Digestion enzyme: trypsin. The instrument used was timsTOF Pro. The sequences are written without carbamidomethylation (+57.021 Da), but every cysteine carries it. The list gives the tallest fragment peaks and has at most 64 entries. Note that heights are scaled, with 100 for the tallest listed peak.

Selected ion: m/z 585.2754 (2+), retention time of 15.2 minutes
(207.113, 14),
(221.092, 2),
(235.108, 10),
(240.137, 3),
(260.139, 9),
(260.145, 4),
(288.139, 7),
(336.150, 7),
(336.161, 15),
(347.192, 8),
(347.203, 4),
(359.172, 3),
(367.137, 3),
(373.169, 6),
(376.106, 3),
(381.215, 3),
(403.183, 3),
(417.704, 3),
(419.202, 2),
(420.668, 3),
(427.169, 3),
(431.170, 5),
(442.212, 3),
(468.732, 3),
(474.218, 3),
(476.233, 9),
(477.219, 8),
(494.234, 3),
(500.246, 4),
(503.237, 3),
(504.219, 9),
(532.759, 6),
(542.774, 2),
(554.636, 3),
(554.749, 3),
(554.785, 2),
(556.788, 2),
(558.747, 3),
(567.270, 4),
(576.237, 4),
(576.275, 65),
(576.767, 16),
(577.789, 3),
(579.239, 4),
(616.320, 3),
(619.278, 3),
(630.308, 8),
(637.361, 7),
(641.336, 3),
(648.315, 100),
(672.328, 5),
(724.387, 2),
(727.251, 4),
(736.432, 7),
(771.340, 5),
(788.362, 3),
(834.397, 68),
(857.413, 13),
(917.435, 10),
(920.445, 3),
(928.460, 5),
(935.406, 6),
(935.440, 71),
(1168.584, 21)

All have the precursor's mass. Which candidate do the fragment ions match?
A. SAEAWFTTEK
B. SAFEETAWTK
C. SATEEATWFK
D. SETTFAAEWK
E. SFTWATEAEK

E fits best. Matched fragment ions of the b and y series: 0 for A, 0 for B, 0 for C, 0 for D and 8 for E.

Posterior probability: 99%
Matched peaks: 648.315 y_6; 935.440 y_8; 834.397 y_7; 576.275 parent-H2O^2+; 576.767 parent-NH3^2+; 336.161 b_3; 207.113 a_2; 235.108 b_2; 917.435 y_8-H2O; 504.219 b_4-H2O; 476.233 y_4; 630.308 y_6-H2O; 347.192 y_3; 532.759 y_9-H2O^2+; 373.169 int. ATEA; 417.704 y_7^2+; 359.172 int. TWA